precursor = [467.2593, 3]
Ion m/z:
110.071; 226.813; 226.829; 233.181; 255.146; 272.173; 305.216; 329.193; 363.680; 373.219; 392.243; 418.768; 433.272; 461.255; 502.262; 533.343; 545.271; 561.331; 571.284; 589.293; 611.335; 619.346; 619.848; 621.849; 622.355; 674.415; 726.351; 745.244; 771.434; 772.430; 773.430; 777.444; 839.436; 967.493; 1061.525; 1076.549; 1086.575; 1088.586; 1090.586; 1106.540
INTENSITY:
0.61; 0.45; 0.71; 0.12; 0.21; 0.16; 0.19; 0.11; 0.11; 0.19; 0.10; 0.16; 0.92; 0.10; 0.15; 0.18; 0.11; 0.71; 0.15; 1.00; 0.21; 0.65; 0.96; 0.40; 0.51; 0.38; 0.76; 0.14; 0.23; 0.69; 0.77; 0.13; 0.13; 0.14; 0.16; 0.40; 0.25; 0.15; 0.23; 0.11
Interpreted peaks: 110.071 -> imm H | 255.146 -> y2-17 | 272.173 -> y2 | 305.216 -> whole tag | 363.680 -> y6(2+) | 373.219 -> y3 | 433.272 -> b1 | 461.255 -> prec-18(3+) | 502.262 -> y4 | 561.331 -> b2 | 571.284 -> y5-18 | 589.293 -> y5 | 674.415 -> b3 | 726.351 -> y6 | 839.436 -> y7 | 967.493 -> y8
Potential peptides:
* (+304.21)-QQLHSQ(+0.98)TPR (99%)
PTMs: a TMTpro tag on the N-terminus and deamidation on Q6
Calculated monoisotopic mass: 1398.7540 Da
Precursor error: +1.5 ppm
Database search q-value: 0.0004
Stretches of unproven order: P8-R9

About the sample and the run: The proteins were cleaved with trypsin. Spectra from Orbitrap Fusion Lumos.